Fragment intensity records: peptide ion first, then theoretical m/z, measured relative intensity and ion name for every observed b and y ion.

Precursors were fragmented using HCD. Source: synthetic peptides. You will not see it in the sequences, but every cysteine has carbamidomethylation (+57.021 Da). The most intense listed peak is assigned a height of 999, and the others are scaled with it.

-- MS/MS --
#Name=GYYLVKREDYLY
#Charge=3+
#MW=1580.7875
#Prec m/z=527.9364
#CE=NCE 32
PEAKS
182.081 [999] (y1)
221.092 [102] (b2)
295.165 [177] (y2)
384.155 [246] (b3)
497.239 [35] (b4)
505.277 [43] (b8++)
562.790 [168] (b9++)
596.308 [30] (b5)
599.827 [36] (y9++)
681.359 [119] (y10++)
986.494 [46] (y7)
1085.563 [33] (y8)
1124.573 [63] (b9)

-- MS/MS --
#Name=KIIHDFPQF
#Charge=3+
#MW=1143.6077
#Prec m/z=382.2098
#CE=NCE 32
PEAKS
166.086 [999] (y1)
242.186 [105] (b2)
246.668 [51] (b4++)
304.182 [497] (b5++)
355.270 [46] (b3)
377.716 [444] (b6++)
426.242 [96] (b7++)
492.329 [92] (b4)
607.356 [502] (b5)
754.425 [431] (b6)

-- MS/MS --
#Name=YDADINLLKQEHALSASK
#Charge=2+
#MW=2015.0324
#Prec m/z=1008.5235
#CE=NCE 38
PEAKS
147.113 [121] (y1)
234.145 [348] (y2)
279.098 [999] (b2)
305.182 [197] (y3)
350.135 [299] (b3)
392.214 [488] (y4)
465.162 [911] (b4)
505.298 [252] (y5)
576.335 [229] (y6)
578.246 [119] (b5)
692.289 [130] (b6)
713.394 [306] (y7)
719.904 [20] (y13++)
720.859 [75] (b12++)
756.378 [34] (b13++)
805.373 [150] (b7)
842.437 [161] (y8)
935.471 [39] (b17++)
970.495 [208] (y9)
1098.590 [303] (y10)
1174.610 [24] (b10)
1211.674 [242] (y11)
1303.653 [28] (b11)
1324.758 [38] (y12)
1438.801 [103] (y13)

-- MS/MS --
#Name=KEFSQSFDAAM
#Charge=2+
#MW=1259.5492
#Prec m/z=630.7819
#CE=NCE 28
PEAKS
150.058 [999] (y1)
221.095 [536] (y2)
258.145 [46] (b2)
292.133 [39] (y3)
405.213 [126] (b3)
407.159 [20] (y4)
427.706 [10] (b7++)
485.219 [249] (b8++)
520.738 [193] (b9++)
554.228 [15] (y5)
556.256 [36] (b10++)
620.304 [137] (b5)
707.336 [130] (b6)
854.404 [103] (b7)
969.431 [414] (b8)
1040.468 [567] (b9)
1111.505 [421] (b10)

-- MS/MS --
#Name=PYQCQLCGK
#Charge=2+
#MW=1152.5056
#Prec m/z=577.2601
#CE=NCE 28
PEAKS
147.113 [360] (y1)
204.134 [284] (y2)
261.123 [558] (b2)
364.165 [279] (y3)
389.182 [298] (b3)
528.734 [240] (y8++)
605.308 [221] (y5)
765.338 [643] (y6)
893.397 [999] (y7)
1056.460 [436] (y8)

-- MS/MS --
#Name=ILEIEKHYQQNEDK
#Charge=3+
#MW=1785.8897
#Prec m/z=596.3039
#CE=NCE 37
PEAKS
147.113 [623] (y1)
227.175 [780] (b2)
262.140 [999] (y2)
356.218 [283] (b3)
391.182 [149] (y3)
505.225 [410] (y4)
531.236 [454] (y8++)
595.283 [359] (y9++)
633.284 [343] (y5)
659.805 [236] (y10++)
716.347 [397] (y11++)
761.342 [414] (y6)
780.868 [421] (y12++)
837.410 [375] (y13++)
924.406 [942] (y7)
1061.465 [972] (y8)
1189.560 [233] (y9)
1318.602 [119] (y10)
1431.686 [35] (y11)

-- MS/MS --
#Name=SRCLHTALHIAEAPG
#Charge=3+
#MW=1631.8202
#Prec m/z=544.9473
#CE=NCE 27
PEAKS
173.092 [999] (y2)
244.129 [93] (y3)
327.661 [27] (b5++)
378.185 [7] (b6++)
413.703 [25] (b7++)
470.245 [49] (b8++)
517.255 [9] (b4)
538.775 [492] (b9++)
595.317 [258] (b10++)
630.835 [217] (b11++)
654.314 [25] (b5)
695.351 [651] (y13++)
695.356 [651] (b12++)
730.875 [836] (b13++)
807.436 [8] (y8)
826.399 [25] (b7)
939.483 [93] (b8)
1076.542 [17] (b9)

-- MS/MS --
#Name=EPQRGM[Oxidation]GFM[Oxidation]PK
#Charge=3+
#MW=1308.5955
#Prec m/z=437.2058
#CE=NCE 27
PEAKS
147.113 [31] (y1)
227.103 [4] (b2)
244.166 [252] (y2)
269.638 [18] (y4++)
298.149 [20] (y5++)
371.667 [23] (y6++)
391.201 [95] (y3)
400.177 [7] (y7++)
478.228 [999] (y8++)
511.262 [22] (b4)
538.269 [76] (y4)
542.257 [258] (y9++)
590.784 [32] (y10++)
595.291 [496] (y5)
742.326 [30] (y6)
799.348 [79] (y7)

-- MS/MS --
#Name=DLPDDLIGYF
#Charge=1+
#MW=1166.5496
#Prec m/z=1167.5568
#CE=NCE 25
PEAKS
229.118 [22] (b2)
329.150 [42] (y2)
386.171 [27] (y3)
441.198 [400] (b4)
499.255 [104] (y4)
556.225 [177] (b5)
612.339 [56] (y5)
669.309 [999] (b6)
782.393 [473] (b7)
839.415 [266] (b8)
939.446 [621] (y8)
1002.478 [489] (b9)

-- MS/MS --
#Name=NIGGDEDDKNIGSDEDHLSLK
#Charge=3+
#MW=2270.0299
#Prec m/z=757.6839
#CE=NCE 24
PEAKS
147.113 [16] (y1)
228.134 [265] (b2)
260.197 [5] (y2)
285.156 [25] (b3)
342.177 [6] (b4)
347.229 [28] (y3)
421.224 [6] (y7++)
457.204 [8] (b5)
460.313 [9] (y4)
478.738 [7] (y8++)
522.254 [13] (y9++)
529.723 [16] (b10++)
550.765 [33] (y10++)
586.265 [11] (b11++)
597.372 [30] (y5)
607.307 [9] (y11++)
614.776 [5] (b12++)
658.292 [3] (b13++)
664.328 [6] (y12++)
701.274 [5] (b7)
712.399 [11] (y6)
715.805 [4] (b14++)
728.376 [20] (y13++)
785.889 [31] (y14++)
816.301 [4] (b8)
841.441 [20] (y7)
843.402 [15] (y15++)
906.369 [5] (b17++)
907.924 [34] (y16++)
944.396 [28] (b9)
956.468 [17] (y8)
962.911 [8] (b18++)
965.437 [28] (y17++)
993.948 [93] (y18++)
1006.427 [8] (b19++)
1022.459 [999] (y19++)
1043.500 [23] (y9)
1058.438 [22] (b10)
1062.969 [5] (b20++)
1079.001 [7] (y20++)
1100.522 [89] (y10)
1171.523 [8] (b11)
1213.606 [5] (y11)
1327.649 [8] (y12)
1455.744 [3] (y13)

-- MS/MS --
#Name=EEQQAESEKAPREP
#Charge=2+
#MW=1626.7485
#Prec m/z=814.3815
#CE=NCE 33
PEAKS
116.071 [25] (y1)
259.092 [73] (b2)
387.151 [125] (b3)
401.214 [66] (y3)
498.267 [999] (y4)
515.210 [85] (b4)
521.762 [24] (y9++)
557.280 [58] (y10++)
569.304 [520] (y5)
586.247 [133] (b5)
621.310 [133] (y11++)
685.339 [198] (y12++)
692.329 [64] (b12++)
697.399 [326] (y6)
715.289 [65] (b6)
749.860 [105] (y13++)
756.850 [154] (b13++)
802.321 [28] (b7)
826.442 [155] (y7)
913.474 [513] (y8)
931.364 [43] (b8)
1042.516 [478] (y9)
1059.459 [17] (b9)
1113.553 [581] (y10)
1130.496 [217] (b10)
1241.612 [228] (y11)
1369.671 [42] (y12)

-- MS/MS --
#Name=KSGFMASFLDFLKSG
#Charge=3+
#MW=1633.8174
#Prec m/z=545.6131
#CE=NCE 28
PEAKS
163.071 [211] (y2)
276.163 [95] (y5++)
291.166 [349] (y3)
333.676 [93] (y6++)
390.219 [73] (y7++)
404.250 [173] (y4)
551.319 [345] (y5)
622.302 [161] (b6)
666.346 [952] (y6)
709.334 [463] (b7)
710.352 [89] (y13++)
779.430 [265] (y7)
856.402 [999] (b8)
969.486 [90] (b9)
1084.513 [108] (b10)

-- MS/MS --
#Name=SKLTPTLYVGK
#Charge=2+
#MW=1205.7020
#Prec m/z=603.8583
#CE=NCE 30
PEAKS
147.113 [81] (y1)
204.134 [230] (y2)
216.134 [684] (b2)
303.203 [135] (y3)
329.218 [316] (b3)
371.229 [182] (b7++)
389.229 [35] (y7++)
430.266 [281] (b4)
466.266 [173] (y4)
527.319 [7] (b5)
560.342 [86] (y10++)
579.350 [64] (y5)
680.398 [41] (y6)
741.451 [46] (b7)
777.451 [999] (y7)
878.498 [655] (y8)
904.514 [53] (b8)
991.582 [697] (y9)
1003.582 [45] (b9)
1060.604 [20] (b10)